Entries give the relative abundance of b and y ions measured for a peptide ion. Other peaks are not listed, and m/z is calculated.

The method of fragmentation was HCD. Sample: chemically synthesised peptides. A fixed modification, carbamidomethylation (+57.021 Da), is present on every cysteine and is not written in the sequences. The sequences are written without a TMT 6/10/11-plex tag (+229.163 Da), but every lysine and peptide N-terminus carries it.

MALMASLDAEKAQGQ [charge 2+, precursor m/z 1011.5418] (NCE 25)
ion 147.076: 4 <y1>
ion 332.156: 4 <y3>
ion 361.211: 21 <b1>
ion 403.194: 4 <y4>
ion 432.248: 18 <b2>
ion 545.332: 44 <b3>
ion 676.372: 35 <b4>
ion 747.409: 42 <b5>
ion 760.451: 21 <y5>
ion 810.449: 42 <b11^2>
ion 834.442: 20 <b6>
ion 845.967: 48 <b12^2>
ion 889.494: 12 <y6>
ion 909.997: 100 <b13^2>
ion 938.507: 64 <b14^2>
ion 947.526: 26 <b7>
ion 960.531: 63 <y7>
ion 1062.552: 51 <b8>
ion 1075.558: 22 <y8>
ion 1133.590: 7 <b9>
ion 1188.642: 14 <y9>
ion 1262.632: 13 <b10>
ion 1275.674: 26 <y10>
ion 1346.711: 27 <y11>
ion 1477.752: 20 <y12>
ion 1590.836: 11 <y13>
ion 1661.873: 8 <y14>

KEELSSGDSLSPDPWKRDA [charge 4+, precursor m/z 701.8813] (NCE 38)
ion 294.218: 1 <b1^2>
ion 358.739: 3 <b2^2>
ion 423.260: 8 <b3^2>
ion 479.802: 3 <b4^2>
ion 501.290: 100 <y6^2>
ion 523.318: 3 <b5^2>
ion 566.834: 2 <b6^2>
ion 587.428: 1 <b1>
ion 595.345: 2 <b7^2>
ion 607.330: 1 <y8^2>
ion 650.846: 1 <y9^2>
ion 652.859: 24 <b8^2>
ion 696.375: 17 <b9^2>
ion 750.904: 3 <y11^2>
ion 752.917: 6 <b10^2>
ion 796.433: 7 <b11^2>
ion 902.472: 9 <b13^2>
ion 1001.573: 2 <y6>

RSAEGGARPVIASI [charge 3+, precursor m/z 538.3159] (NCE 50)
ion 132.102: 100 <y1>
ion 193.639: 33 <b1^2>
ion 219.134: 67 <y2>
ion 237.155: 10 <b2^2>
ion 272.674: 4 <b3^2>
ion 290.171: 4 <y3>
ion 337.195: 20 <b4^2>
ion 365.706: 6 <b5^2>
ion 386.271: 18 <b1>
ion 394.217: 41 <b6^2>
ion 429.735: 35 <b7^2>
ion 442.272: 6 <y9^2>
ion 473.303: 4 <b2>
ion 507.786: 18 <b8^2>
ion 535.304: 6 <y11^2>
ion 544.340: 6 <b3>
ion 556.312: 20 <b9^2>
ion 605.846: 18 <b10^2>
ion 662.388: 6 <b11^2>
ion 673.383: 12 <b4>
ion 730.405: 2 <b5>
ion 787.426: 12 <b6>
ion 858.463: 20 <b7>
ion 940.557: 4 <y10>

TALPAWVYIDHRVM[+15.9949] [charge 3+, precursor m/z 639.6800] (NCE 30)
ion 166.053: 3 <y1>
ion 265.122: 2 <y2>
ion 279.644: 10 <y4^2>
ion 331.218: 1 <b1>
ion 337.158: 5 <y5^2>
ion 393.700: 11 <y6^2>
ion 402.255: 5 <b2>
ion 421.223: 3 <y3>
ion 475.232: 30 <y7^2>
ion 515.339: 49 <b3>
ion 524.766: 16 <y8^2>
ion 558.282: 41 <y4>
ion 612.392: 2 <b4>
ion 617.805: 8 <y9^2>
ion 673.309: 33 <y5>
ion 683.429: 100 <b5>
ion 701.850: 2 <y11^2>
ion 786.393: 27 <y6>
ion 826.959: 3 <b12^2>
ion 869.508: 46 <b6>
ion 876.493: 1 <b13^2>
ion 949.456: 48 <y7>
ion 968.577: 18 <b7>
ion 1048.524: 13 <y8>
ion 1131.640: 5 <b8>
ion 1234.604: 2 <y9>
ion 1359.751: 2 <b10>

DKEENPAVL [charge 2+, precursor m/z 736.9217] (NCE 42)
ion 231.170: 3 <y2>
ion 345.197: 7 <b1>
ion 399.260: 1 <y4>
ion 480.774: 26 <b4^2>
ion 537.795: 100 <b5^2>
ion 564.827: 1 <y8^2>
ion 586.322: 47 <b6^2>
ion 621.840: 25 <b7^2>
ion 671.374: 2 <b8^2>
ion 702.455: 2 <b2>
ion 831.498: 3 <b3>
ion 960.540: 4 <b4>
ion 1074.583: 12 <b5>

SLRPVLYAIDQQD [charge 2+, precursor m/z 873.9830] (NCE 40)
ion 134.045: 18 <y1>
ion 262.103: 20 <y2>
ion 317.202: 20 <b1>
ion 390.162: 1 <y3>
ion 430.286: 17 <b2>
ion 448.300: 25 <b6^2>
ion 529.832: 74 <b7^2>
ion 565.350: 75 <b8^2>
ion 586.387: 25 <b3>
ion 621.892: 20 <b9^2>
ion 679.406: 100 <b10^2>
ion 683.440: 1 <b4>
ion 743.435: 11 <b11^2>
ion 782.509: 7 <b5>
ion 895.593: 14 <b6>
ion 1058.656: 16 <b7>
ion 1129.693: 27 <b8>
ion 1242.777: 4 <b9>
ion 1357.804: 27 <b10>

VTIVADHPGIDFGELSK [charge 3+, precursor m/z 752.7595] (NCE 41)
ion 329.239: 28 <b1>
ion 376.276: 28 <y1>
ion 430.286: 37 <b2>
ion 463.308: 39 <y2>
ion 483.285: 16 <b7^2>
ion 531.811: 2 <b8^2>
ion 543.370: 47 <b3>
ion 560.322: 8 <b9^2>
ion 576.392: 29 <y3>
ion 616.864: 1 <b10^2>
ion 642.439: 37 <b4>
ion 646.358: 2 <y10^2>
ion 674.377: 6 <b11^2>
ion 705.434: 9 <y4>
ion 713.476: 20 <b5>
ion 762.456: 30 <y5>
ion 776.422: 1 <b13^2>
ion 828.503: 100 <b6>
ion 840.943: 1 <b14^2>
ion 909.524: 21 <y6>
ion 965.562: 7 <b7>
ion 1024.551: 14 <y7>
ion 1137.635: 3 <y8>
ion 1194.657: 5 <y9>
ion 1291.710: 6 <y10>

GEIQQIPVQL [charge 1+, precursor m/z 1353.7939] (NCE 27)
ion 416.234: 2 <b2>
ion 456.282: 5 <y4>
ion 529.318: 4 <b3>
ion 569.366: 2 <y5>
ion 657.377: 6 <b4>
ion 785.435: 34 <b5>
ion 898.520: 100 <b6>
ion 995.572: 2 <b7>
ion 1094.641: 9 <b8>
ion 1222.699: 8 <b9>

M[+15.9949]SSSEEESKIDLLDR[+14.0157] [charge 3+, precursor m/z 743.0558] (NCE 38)
ion 189.135: 100 <y1>
ion 304.162: 3 <y2>
ion 377.206: 6 <b1>
ion 417.246: 3 <y3>
ion 530.330: 52 <y4>
ion 558.353: 5 <y7^2>
ion 601.869: 21 <y8^2>
ion 645.357: 8 <y5>
ion 666.390: 12 <y9^2>
ion 730.912: 10 <y10^2>
ion 735.363: 4 <b9^2>
ion 758.441: 6 <y6>
ion 767.344: 3 <b5>
ion 795.433: 6 <y11^2>
ion 838.949: 6 <y12^2>
ion 849.419: 14 <b11^2>
ion 882.465: 24 <y13^2>
ion 905.961: 3 <b12^2>
ion 925.981: 23 <y14^2>
ion 1020.016: 7 <b14^2>